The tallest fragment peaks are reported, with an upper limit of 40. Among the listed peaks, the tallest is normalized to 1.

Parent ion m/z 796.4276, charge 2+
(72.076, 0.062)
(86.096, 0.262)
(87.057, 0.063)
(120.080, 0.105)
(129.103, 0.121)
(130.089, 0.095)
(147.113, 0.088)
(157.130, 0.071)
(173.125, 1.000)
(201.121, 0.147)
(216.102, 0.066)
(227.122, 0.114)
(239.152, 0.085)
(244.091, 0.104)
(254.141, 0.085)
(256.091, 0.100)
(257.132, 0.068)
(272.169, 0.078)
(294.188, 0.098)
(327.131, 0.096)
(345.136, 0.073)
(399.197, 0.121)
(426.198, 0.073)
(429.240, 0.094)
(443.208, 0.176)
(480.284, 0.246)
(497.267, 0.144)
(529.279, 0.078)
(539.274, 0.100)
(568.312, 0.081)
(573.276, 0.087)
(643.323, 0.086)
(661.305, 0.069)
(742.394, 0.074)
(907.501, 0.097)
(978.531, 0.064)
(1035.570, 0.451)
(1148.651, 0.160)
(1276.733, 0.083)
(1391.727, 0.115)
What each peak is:
y1	147.113
y2	294.188
y4	480.284
y7	907.501
y8	978.531
y9	1035.570
y10	1148.651
y12	1276.733
y13	1391.727
b2	201.121
y1-18	129.103
y1-17	130.089
b5-18	426.198
b6-18	539.274
a2	173.125
DGA internal	244.091
GAQW internal	443.208
imm L/I	86.096
imm F	120.080
Putative peptide: TVDGAIGAQWLSVFK
Chance of being right: 99%
Next best: none found
Elemental formula: C74H114N18O21; Monoisotopic mass: 1590.8406 Da; Share of listed intensity explained: 67%; Source protein: Acetyltransferase component of pyruvate dehydrogenase complex (LOC100576646, A0A7M7MQF4); Organism: Apis mellifera

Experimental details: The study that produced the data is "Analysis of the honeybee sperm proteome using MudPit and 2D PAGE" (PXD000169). Sample: Apis mellifera. Peptides were produced with trypsin as the protease.